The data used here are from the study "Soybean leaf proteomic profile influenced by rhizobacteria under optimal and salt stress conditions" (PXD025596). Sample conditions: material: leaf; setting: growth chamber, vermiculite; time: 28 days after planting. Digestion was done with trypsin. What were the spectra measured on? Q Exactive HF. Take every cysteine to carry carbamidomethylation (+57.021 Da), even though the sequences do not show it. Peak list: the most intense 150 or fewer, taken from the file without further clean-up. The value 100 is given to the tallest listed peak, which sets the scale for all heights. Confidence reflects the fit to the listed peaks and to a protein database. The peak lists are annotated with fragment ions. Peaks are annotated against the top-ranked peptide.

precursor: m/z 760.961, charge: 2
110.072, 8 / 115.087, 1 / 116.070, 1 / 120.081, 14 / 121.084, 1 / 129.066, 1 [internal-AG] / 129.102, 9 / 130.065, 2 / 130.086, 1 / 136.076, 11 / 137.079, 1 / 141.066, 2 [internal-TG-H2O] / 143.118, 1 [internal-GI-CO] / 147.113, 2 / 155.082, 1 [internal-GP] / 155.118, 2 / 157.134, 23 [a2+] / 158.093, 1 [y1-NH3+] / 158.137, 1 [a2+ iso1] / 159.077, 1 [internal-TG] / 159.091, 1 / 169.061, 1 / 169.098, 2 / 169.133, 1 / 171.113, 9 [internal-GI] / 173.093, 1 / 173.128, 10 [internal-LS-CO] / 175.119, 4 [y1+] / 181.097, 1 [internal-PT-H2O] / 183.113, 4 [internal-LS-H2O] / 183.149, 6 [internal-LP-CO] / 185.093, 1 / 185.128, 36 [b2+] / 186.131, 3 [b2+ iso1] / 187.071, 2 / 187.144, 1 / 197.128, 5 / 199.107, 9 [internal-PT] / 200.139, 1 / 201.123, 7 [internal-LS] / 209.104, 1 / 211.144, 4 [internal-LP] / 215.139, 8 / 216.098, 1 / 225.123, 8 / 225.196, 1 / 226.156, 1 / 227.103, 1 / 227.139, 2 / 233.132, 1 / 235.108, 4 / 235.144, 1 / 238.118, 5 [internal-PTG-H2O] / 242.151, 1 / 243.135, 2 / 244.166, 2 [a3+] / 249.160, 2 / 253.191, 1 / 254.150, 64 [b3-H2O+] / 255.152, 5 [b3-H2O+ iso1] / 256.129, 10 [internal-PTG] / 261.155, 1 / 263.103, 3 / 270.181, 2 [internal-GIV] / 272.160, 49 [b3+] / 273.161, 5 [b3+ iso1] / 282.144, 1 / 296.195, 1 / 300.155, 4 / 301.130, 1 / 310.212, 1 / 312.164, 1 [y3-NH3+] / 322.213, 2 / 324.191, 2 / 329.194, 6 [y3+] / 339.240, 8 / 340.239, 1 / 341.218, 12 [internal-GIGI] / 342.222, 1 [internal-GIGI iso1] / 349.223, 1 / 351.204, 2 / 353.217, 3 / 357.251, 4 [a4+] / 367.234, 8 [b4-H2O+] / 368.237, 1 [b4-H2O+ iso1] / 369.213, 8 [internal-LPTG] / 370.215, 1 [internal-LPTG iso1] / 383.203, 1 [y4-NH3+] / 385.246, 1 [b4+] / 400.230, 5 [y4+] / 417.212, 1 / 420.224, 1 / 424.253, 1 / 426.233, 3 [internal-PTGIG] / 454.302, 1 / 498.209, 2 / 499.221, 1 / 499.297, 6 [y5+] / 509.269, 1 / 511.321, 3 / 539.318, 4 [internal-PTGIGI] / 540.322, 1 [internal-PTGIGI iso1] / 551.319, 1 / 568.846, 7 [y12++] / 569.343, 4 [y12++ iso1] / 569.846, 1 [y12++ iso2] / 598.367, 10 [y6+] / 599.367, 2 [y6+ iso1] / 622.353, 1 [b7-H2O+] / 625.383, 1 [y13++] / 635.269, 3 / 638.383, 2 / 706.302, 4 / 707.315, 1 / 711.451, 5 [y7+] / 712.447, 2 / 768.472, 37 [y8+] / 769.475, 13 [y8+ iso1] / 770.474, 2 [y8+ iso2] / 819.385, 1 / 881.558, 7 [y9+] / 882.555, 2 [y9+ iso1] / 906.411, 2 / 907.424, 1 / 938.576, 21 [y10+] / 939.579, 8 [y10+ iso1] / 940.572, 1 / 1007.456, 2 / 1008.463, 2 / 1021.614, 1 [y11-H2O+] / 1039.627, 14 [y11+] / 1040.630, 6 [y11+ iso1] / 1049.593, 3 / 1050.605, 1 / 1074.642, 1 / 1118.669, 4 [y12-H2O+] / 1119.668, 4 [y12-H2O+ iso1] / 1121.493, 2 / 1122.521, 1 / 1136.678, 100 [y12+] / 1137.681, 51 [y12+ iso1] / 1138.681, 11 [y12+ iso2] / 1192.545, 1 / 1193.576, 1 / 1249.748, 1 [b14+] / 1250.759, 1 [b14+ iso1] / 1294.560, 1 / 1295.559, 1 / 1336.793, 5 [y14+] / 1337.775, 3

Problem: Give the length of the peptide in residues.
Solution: 16 residues long.

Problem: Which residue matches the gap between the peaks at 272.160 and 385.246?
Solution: The residue matching the gap of 113.086 is leucine or isoleucine (L/I), residue mass 113.084.

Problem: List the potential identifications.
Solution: ALSLPTGIGIVVAGPR
Probability correct: 0.99
Likely also present: ELGVPIVM(ox)HDYLTGGFTANTSLAHYCR/4 at m/z 760.36, with 243.14 [b2+], 300.16 [b3+], 498.21 [y3+], 635.27 [y4+], 1192.55 [y10+]